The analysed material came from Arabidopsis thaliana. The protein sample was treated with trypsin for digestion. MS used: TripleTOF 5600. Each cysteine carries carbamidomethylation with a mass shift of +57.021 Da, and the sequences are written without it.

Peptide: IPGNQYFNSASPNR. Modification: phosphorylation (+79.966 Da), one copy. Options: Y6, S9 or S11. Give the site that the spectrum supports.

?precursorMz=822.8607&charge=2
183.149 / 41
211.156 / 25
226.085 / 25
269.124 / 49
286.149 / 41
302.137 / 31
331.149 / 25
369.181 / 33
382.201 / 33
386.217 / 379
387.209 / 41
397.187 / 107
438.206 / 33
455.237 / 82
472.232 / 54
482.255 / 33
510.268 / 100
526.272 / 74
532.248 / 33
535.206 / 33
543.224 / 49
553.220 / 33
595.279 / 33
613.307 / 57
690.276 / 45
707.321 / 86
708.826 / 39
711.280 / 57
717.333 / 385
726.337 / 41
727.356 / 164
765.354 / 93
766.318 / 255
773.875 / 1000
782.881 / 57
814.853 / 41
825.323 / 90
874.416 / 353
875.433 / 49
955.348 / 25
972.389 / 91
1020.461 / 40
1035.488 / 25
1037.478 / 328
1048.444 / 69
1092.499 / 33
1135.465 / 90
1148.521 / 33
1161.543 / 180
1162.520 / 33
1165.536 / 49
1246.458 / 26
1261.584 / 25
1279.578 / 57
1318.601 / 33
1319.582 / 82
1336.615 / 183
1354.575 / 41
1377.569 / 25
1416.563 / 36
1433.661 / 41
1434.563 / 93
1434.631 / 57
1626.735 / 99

site: S11 | peptide: IPGNQYFNSAS[Phospho]PNR. The modification must be on S11, not on S9, to fit y4 at 553.220 and b10 at 1092.499. Ion(s) y6 at 711.280, y7 at 825.323 and y8 at 972.389: match for S11, no match for Y6.

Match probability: 0.99
Peak identities: 773.875 is precursor-H3PO4²⁺; 717.333 is y13-H3PO4²⁺; 386.217 is y3; 874.416 is y8-H3PO4; 1037.478 is y9-H3PO4; 766.318 is y13²⁺; 1336.615 is y12-H3PO4; 1161.543 is b11-H3PO4; 727.356 is y7-H3PO4; 510.268 is b5; 1434.563 is y12; 972.389 is y8; 825.323 is y7; 1135.465 is y9; 455.237 is y4-H3PO4; 526.272 is y5-H3PO4; 1279.578 is y11-H3PO4; 613.307 is y6-H3PO4; 711.280 is y6; 269.124 is internal-PGN; 1165.536 is y10-H3PO4; 183.149 is a2; 1433.661 is y13-H3PO4; 1416.563 is y12-H2O; 382.201 is b4; 369.181 is y3-NH3; 535.206 is y4-H2O; 553.220 is y4; 1092.499 is b10; 1377.569 is y11